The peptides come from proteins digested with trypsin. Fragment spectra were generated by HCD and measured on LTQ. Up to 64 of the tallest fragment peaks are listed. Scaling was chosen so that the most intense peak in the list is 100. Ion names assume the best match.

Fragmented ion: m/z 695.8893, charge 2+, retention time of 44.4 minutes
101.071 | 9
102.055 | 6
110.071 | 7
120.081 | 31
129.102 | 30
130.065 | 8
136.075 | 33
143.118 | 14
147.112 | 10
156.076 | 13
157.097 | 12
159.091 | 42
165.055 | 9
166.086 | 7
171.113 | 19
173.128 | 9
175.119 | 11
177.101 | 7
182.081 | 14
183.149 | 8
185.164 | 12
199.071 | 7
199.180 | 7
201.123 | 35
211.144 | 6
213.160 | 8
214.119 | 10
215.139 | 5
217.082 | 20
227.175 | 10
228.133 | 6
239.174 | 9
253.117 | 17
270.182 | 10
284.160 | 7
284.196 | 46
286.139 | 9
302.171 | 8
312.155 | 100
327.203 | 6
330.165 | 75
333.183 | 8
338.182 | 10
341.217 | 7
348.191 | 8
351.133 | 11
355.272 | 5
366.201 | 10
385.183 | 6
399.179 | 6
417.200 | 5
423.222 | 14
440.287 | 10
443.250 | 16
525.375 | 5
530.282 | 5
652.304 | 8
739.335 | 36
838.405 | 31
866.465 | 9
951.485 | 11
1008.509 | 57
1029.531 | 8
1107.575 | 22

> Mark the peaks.
102.06 imm(E), 136.08 imm(Y), 143.12 a2, 171.11 b2, 175.12 y1, 270.18 int(IVG), 284.20 b3, 338.18 y2, 440.29 b5, 652.30 y5, 739.34 y6, 838.41 y7, 951.49 y8, 1008.51 y9, 1107.58 y10

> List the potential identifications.
GLIVGLVSNAEYR
Estimated probability: 99%
Also possible: none

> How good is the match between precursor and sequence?
The calculated m/z is 695.8881, so the error is +1.7 ppm.